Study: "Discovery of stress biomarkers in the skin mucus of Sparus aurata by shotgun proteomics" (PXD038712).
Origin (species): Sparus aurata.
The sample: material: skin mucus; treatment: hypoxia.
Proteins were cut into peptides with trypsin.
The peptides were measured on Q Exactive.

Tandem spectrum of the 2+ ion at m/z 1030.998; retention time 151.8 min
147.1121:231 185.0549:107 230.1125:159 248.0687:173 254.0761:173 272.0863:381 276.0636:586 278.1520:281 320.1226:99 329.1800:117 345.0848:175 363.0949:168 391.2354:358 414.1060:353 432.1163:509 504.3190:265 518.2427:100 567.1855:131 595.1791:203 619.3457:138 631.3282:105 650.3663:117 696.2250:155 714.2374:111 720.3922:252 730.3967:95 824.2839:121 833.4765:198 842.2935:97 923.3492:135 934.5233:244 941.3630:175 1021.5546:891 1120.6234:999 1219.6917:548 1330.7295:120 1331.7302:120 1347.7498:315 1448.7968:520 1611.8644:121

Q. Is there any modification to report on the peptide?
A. Yes. On the peptide: carbamidomethylation on C2.

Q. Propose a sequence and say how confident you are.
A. {"DC[Carbamidomethyl]SSYTQVVSTLTDILMK": 0.99}

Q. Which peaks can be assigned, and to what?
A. y_1 147.1121; int. TQ 230.1125; a_2 248.0687; b_2 276.0636; y_2 278.1520; int. TQV 329.1800; b_3-H2O 345.0848; b_3 363.0949; y_3 391.2354; b_4-H2O 432.1163; y_4 504.3190; b_5-H2O 595.1791; y_5 619.3457; b_6-H2O 696.2250; b_6 714.2374; y_6 720.3922; b_7-H2O 824.2839; y_7 833.4765; b_7 842.2935; b_8-H2O 923.3492; y_8 934.5233; b_8 941.3630; y_9 1021.5546; y_10 1120.6234; y_11 1219.6917; y_12-NH3 1330.7295; y_12-NH3 13C 1331.7302; y_12 1347.7498; y_13 1448.7968; y_14 1611.8644

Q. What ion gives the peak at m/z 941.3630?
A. The signal at m/z 941.3630 corresponds to b_8, namely the first 8 residues (DCSSYTQV), charge 1+.